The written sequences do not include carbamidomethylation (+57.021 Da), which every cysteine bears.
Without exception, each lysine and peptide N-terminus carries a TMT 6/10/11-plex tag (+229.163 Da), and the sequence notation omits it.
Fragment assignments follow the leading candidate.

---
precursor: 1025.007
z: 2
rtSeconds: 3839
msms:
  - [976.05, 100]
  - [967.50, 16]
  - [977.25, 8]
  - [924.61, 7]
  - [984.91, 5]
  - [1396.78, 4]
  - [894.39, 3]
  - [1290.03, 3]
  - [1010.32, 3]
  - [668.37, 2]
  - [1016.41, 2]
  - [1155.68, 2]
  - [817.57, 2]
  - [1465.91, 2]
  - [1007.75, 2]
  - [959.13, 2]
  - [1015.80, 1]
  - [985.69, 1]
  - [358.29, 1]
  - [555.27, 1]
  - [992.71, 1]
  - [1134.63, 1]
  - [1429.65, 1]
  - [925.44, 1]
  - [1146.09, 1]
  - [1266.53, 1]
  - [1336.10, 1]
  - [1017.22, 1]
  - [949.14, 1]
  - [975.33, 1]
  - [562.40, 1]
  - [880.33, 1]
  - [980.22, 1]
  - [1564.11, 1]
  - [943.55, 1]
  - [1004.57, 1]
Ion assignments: y(7) (817.57); y(10) +QPL (1155.68); y(12) +LQ (1396.78); b(1) +Q (358.29); b(5) (894.39); y(13)-H3PO4 (1465.91); b(3)-H3PO4 (555.27); b(4)-H3PO4 (668.37); b(6)-H3PO4 (924.61); b(6)-H2O (1004.57); b(8)-H3PO4 (1134.63); precursor-H3PO4^2 (976.05); b(6)-H3PO4 iso1 (925.44)
Best candidate: QQS(ph)LQQPLSQNQQGR (high)
Mods: phosphorylation on S3 | Elemental formula: C78[13C]4H139N27[15N]O31P | Neutral mass: 2047.999 Da

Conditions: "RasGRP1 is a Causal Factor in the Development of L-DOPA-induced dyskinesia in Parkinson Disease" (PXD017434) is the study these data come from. The sample originates from Mus musculus. Sample conditions: material: striatum; treatment: L-DOPA; extract: phosphopeptide enrichment (Fe-NTA). Proteolytic enzyme: trypsin. Which instrument and fragmentation? Orbitrap Fusion and CID. Fragment tolerance: 0.5 m/z.